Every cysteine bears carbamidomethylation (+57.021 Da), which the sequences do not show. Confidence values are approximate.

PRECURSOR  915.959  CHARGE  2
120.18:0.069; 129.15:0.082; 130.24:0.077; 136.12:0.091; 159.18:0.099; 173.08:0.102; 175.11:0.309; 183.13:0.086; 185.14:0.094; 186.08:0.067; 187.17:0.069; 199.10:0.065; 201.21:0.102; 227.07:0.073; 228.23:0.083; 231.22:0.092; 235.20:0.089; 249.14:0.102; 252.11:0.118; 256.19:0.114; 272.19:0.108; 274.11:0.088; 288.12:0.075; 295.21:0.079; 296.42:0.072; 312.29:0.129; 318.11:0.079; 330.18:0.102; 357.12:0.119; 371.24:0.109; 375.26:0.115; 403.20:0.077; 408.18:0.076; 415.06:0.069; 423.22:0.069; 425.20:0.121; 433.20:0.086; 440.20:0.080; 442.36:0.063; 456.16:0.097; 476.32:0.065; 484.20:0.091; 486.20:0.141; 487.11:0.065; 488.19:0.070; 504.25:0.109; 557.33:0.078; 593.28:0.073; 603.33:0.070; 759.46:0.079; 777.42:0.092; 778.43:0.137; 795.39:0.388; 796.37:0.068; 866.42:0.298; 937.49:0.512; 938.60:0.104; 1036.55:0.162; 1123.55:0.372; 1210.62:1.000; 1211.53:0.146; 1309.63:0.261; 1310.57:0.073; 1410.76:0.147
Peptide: AN[Deamidated]SFTVSSVAAPSWLHR
ID confidence: fairly high
Close rivals: none close
Mods: deamidation on N2
Formula: C82H123N23O25
Monoisotopic mass: 1829.9060 Da
Intensity explained: 61%
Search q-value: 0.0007
Source protein: Vigilin (HDLBP, Q00341)
Location: 361-377
Taxon: Homo sapiens
Observed mass: 1829.903 Da
Order taken from the database: A1-N2, A11-W14
Assignments: 120.18 F immonium, 159.18 W immonium, 175.11 y1, 187.17 b2, 256.19 b3-H2O, 274.11 b3, 295.21 y2-NH3, 312.29 y2, 403.20 b4-H2O, 408.18 y3-NH3, 425.20 y3, 504.25 b5-H2O, 603.33 b6-H2O, 777.42 y6-H2O or b8-H2O, 778.43 y6-NH3, 795.39 y6 or b8, 866.42 y7, 937.49 y8, 938.60 y8+i, 1036.55 y9, 1123.55 y10, 1210.62 y11, 1211.53 y11+i, 1309.63 y12, 1310.57 y12+i, 1410.76 y13

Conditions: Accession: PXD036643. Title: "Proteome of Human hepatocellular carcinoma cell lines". Taxonomy: Homo sapiens. Experimental condition: run type: fraction series; strain: HCCLM3; material: cultured cells; health: hepatocellular carcinoma; medium: DMEM with 10% fetal bovine serum; extract: whole-cell lysate tryptic peptides, high-pH reversed-phase fractionated; fraction: 6. Digested with trypsin. The measurements used Q Exactive HF as the mass spectrometer and HCD for fragmentation. MS2 resolution: low (0.5 m/z tolerance).